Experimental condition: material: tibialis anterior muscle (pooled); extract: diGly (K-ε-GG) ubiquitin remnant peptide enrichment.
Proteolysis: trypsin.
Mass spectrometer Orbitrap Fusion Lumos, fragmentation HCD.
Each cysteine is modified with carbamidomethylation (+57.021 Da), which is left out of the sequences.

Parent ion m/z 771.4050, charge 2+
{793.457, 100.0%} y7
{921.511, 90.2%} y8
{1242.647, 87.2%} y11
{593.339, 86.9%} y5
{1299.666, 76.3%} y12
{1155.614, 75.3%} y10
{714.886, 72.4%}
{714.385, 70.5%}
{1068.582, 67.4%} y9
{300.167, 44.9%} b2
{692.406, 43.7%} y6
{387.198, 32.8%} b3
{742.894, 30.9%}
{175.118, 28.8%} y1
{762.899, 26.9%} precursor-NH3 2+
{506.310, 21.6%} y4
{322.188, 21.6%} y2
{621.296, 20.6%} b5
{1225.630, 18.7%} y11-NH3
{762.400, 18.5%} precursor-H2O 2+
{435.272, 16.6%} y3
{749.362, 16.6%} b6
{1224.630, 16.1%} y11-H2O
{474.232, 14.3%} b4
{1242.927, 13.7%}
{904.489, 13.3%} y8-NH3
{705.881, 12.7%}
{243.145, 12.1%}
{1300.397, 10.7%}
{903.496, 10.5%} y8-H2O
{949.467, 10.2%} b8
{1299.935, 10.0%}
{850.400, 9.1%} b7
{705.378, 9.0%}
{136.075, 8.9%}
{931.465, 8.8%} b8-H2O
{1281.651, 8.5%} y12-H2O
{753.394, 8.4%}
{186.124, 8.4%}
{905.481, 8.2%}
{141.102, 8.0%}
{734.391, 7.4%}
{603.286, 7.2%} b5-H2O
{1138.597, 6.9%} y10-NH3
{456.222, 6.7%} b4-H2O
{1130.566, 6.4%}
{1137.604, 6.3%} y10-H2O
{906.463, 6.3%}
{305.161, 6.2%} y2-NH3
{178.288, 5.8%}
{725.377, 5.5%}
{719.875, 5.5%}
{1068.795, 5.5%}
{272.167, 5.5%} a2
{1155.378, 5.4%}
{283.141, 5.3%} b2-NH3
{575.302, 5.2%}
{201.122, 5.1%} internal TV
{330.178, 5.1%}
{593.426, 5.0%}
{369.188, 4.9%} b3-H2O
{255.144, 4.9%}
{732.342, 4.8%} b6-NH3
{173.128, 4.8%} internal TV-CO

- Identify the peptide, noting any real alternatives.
  K(gg)GSSFQTVSALFR
Confidence in the match: almost certain

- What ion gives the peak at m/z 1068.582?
  Ion y9 is the peak at m/z 1068.582: the last 9 residues (FQTVSALFR), charge 1+.

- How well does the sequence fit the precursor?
  By calculation the m/z is 771.4072, which means an error of -2.8 ppm.

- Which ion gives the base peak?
  m/z 793.457 is assigned as y7, that is, the last 7 residues (TVSALFR), charge 1+.

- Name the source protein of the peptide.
  Myosin-2 (Myh2, G3UW82), residues 647 to 659 (shared; other genes: 4).